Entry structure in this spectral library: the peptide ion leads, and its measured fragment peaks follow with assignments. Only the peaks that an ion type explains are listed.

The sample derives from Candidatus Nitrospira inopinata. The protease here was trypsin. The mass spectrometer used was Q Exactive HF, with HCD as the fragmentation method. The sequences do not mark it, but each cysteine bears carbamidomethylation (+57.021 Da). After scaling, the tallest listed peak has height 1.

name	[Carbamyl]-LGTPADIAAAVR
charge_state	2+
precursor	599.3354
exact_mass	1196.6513
m/z	height	Annotation
86.097	0.27	L/I immonium
129.103	0.34	a1
131.082	0.05	int. GT-CO
141.103	0.07	int. PA-CO
157.098	0.30	b1
159.077	0.05	int. GT
169.097	0.10	int. PA
171.113	0.08	int. AV
175.119	0.14	y1
214.119	0.34	b2
284.125	0.11	int. PAD
287.172	0.08	a3
315.167	0.13	b3
416.262	0.08	y4
442.255	0.24	y9++
483.773	0.09	y10-H2O++
487.300	0.17	y5
512.284	0.14	y11-H2O++
715.411	0.26	y7
786.449	0.20	y8
883.501	1.00	y9
1041.572	0.12	y11
$$$$
Confidence: 0.85